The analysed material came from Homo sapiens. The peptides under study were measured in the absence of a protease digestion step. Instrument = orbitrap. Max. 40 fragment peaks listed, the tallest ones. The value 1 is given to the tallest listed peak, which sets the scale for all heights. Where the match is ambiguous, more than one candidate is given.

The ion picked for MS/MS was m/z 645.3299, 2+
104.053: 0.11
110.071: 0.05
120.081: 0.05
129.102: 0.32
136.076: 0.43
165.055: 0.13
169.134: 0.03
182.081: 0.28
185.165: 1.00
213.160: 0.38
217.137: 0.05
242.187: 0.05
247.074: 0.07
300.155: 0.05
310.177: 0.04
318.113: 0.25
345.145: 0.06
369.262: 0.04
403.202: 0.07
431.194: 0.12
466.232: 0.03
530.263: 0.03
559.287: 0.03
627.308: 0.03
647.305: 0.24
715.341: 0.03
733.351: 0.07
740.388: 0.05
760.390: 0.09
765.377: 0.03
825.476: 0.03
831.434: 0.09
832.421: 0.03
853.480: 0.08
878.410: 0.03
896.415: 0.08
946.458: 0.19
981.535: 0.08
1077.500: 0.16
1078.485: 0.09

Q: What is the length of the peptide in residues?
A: 11 residues.

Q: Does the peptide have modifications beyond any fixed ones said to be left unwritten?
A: None to report.

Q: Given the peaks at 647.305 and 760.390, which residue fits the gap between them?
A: The spacing of 113.085 matches leucine or isoleucine (L/I), whose residue mass is 113.084.

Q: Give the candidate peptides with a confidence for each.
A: VIMDALKSSYY
P(correct): 99%
Could also be: none in contention

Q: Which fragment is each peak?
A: 185.165 = a2 | 136.076 = imm. Y | 213.160 = b2 | 182.081 = y1 | 318.113 = internal MDA | 647.305 = y5 | 946.458 = y8 | 1077.500 = y9 | 431.194 = internal IMDA | 104.053 = imm. M | 831.434 = y7 | 760.390 = y6 | 247.074 = internal MD | 345.145 = y2 | 242.187 = internal LK | 300.155 = internal DAL | 530.263 = b5 | 466.232 = internal KSSY

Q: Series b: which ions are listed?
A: b2 and b5.